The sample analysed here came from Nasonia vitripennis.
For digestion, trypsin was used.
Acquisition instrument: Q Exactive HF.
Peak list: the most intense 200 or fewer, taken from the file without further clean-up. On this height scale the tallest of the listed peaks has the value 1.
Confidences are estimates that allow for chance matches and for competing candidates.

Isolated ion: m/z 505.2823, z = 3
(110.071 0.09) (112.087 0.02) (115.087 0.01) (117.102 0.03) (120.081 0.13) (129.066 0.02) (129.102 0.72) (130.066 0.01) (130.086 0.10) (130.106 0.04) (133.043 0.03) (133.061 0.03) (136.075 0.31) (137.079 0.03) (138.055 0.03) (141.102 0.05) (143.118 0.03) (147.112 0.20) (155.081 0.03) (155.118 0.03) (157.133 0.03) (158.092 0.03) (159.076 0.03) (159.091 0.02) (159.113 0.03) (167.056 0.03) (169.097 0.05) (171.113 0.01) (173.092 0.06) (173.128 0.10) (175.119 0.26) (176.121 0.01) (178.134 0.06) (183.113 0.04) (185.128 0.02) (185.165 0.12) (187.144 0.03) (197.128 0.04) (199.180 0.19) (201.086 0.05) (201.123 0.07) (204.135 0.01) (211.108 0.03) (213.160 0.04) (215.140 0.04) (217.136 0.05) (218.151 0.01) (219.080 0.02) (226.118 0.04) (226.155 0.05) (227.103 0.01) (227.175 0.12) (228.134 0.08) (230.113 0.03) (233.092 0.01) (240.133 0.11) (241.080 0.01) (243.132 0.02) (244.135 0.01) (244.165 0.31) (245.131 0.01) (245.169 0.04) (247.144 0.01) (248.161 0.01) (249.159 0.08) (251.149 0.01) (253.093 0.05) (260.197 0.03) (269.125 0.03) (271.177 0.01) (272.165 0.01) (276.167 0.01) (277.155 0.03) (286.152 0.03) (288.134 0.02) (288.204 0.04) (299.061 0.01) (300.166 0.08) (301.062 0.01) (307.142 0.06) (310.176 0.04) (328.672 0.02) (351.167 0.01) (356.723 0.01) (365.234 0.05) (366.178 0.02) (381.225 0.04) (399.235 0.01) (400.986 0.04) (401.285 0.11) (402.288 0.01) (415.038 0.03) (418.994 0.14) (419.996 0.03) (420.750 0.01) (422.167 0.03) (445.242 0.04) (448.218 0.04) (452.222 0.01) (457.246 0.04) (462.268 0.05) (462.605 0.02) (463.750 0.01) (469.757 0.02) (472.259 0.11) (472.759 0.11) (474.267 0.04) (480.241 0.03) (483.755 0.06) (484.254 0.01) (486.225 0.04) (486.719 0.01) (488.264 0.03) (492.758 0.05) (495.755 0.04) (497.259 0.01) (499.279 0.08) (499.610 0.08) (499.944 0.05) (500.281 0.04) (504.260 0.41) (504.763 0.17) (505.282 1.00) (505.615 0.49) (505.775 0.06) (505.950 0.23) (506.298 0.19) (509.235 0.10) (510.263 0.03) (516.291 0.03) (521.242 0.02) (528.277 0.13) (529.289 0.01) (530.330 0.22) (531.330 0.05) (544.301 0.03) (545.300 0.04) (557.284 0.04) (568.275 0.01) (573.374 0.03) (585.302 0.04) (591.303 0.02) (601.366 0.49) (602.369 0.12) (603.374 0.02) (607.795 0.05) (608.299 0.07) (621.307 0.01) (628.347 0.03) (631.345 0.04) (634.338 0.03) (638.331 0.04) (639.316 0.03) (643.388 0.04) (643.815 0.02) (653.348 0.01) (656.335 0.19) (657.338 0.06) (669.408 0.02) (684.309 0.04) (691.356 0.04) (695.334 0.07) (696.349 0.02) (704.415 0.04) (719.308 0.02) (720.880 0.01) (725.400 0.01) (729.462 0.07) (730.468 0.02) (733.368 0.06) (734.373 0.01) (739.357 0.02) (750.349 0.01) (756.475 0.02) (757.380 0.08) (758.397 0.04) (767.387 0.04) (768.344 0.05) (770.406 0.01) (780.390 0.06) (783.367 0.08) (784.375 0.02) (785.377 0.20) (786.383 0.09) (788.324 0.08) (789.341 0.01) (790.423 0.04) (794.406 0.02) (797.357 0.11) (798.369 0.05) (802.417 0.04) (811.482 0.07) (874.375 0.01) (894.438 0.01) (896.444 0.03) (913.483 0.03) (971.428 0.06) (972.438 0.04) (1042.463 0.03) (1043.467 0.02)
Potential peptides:
  ERIEQEKAELLR: secure
Modified residues: none
Calculated monoisotopic mass: 1512.8260 Da
Matched intensity: 37%
Backbone bonds with an ion: 11 of 11
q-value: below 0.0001
Observed mass: 1512.825 Da
What each peak is:
505.282 p^3+
505.615 p^3+ isotope
601.366 y5
175.119 y1
505.950 p^3+ 2nd isotope
530.330 y4
785.377 b6
656.335 b5
528.277 b4
602.369 y5 isotope
401.285 y3
786.383 b6 isotope
757.380 a6
499.610 p-NH3^3+
499.279 p-H2O^3+
729.462 y6
483.755 b8-H2O^2+
657.338 b5 isotope
768.344 b6-NH3
499.944 p-NH3^3+ isotope
531.330 y4 isotope
365.234 y6^2+
492.758 b8^2+
462.268 y11^3+
288.204 y2
500.281 a4
381.225 b3-H2O
638.331 b5-H2O
557.284 b9^2+
510.263 b4-H2O
286.152 b2
269.125 b2-NH3
896.444 b7-NH3
158.092 y1-NH3
603.374 y5 2nd isotope
112.087 immonium R-NH3
730.468 y6 isotope
328.672 b5^2+
462.605 y11^3+ isotope
484.254 b8-H2O^2+ isotope
420.750 y7-H2O^2+
399.235 b3
356.723 y6-NH3^2+
271.177 y2-NH3
402.288 y3 isotope
176.121 y1 isotope